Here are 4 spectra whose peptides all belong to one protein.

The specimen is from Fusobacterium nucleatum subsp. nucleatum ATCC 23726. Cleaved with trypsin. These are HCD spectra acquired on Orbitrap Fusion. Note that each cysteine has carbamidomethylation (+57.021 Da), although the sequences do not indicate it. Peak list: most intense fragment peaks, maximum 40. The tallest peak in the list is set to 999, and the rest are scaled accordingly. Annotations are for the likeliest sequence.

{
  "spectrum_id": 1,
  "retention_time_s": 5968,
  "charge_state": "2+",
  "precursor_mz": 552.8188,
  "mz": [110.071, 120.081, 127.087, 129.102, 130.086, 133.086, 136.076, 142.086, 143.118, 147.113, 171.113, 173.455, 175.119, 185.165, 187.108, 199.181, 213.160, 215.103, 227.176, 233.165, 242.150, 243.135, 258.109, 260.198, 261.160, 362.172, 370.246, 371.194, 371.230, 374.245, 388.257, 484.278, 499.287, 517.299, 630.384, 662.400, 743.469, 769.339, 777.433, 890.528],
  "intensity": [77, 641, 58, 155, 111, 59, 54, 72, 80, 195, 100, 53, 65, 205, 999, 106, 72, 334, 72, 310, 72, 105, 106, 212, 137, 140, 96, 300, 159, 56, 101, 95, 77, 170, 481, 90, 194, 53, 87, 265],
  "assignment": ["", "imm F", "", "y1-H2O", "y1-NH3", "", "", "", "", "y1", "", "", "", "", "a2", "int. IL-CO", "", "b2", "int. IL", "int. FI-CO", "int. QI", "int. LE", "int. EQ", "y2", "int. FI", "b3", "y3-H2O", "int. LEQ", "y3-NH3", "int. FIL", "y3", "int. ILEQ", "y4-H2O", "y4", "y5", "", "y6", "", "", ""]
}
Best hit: DVFILEQIK, probability 99%

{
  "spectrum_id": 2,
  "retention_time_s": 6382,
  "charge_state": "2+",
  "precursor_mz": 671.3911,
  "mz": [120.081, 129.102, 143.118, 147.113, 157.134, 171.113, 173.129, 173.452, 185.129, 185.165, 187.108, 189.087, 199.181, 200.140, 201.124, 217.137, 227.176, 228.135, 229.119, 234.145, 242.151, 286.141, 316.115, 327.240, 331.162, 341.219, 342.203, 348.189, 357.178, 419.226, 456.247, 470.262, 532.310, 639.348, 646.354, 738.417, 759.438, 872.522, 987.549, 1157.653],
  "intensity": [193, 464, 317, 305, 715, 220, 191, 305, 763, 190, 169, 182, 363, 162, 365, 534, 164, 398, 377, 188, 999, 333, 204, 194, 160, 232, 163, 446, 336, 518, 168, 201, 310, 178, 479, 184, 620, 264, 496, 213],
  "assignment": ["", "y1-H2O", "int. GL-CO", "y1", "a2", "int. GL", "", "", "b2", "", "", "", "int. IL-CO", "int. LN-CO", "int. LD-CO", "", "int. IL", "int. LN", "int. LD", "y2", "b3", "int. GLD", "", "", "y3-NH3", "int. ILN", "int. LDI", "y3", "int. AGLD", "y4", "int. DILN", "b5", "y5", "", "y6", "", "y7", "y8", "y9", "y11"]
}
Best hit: LAGLDILNLANSK, probability 99%

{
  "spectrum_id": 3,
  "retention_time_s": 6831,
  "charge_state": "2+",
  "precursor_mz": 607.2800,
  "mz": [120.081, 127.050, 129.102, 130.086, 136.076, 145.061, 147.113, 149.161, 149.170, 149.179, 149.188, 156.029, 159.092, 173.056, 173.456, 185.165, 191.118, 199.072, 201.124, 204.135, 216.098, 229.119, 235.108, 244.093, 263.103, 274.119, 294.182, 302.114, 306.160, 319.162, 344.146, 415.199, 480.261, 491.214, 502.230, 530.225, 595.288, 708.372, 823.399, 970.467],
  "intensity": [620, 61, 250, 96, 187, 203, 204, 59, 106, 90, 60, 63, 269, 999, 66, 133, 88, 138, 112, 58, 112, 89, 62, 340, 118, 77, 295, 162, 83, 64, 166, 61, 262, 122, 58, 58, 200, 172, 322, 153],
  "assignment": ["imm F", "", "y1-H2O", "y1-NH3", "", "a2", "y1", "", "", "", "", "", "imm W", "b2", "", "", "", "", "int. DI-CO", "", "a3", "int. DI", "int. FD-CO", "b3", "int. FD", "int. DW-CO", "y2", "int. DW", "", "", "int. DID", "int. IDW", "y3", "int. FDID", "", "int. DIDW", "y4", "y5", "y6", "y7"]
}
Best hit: DGAFDIDWFK, probability 99%

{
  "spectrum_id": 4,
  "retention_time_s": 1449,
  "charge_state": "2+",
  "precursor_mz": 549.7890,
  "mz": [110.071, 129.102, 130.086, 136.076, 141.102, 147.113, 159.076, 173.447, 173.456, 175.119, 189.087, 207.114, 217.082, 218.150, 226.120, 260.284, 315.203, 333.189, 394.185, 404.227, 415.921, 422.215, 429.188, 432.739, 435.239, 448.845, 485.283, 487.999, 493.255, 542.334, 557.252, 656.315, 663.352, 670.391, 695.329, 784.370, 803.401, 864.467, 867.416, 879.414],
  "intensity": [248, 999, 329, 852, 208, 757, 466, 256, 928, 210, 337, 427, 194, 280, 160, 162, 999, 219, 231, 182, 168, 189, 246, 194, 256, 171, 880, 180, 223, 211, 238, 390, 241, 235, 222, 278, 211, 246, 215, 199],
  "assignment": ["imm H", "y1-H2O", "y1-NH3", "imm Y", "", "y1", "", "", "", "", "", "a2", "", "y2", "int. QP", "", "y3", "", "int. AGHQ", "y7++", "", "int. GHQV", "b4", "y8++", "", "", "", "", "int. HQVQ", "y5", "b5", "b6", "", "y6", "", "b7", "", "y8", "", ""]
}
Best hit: YAGHQVQPAK, probability 99%

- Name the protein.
  DUF4132 domain-containing protein (HMPREF0397_1478, D5RE43).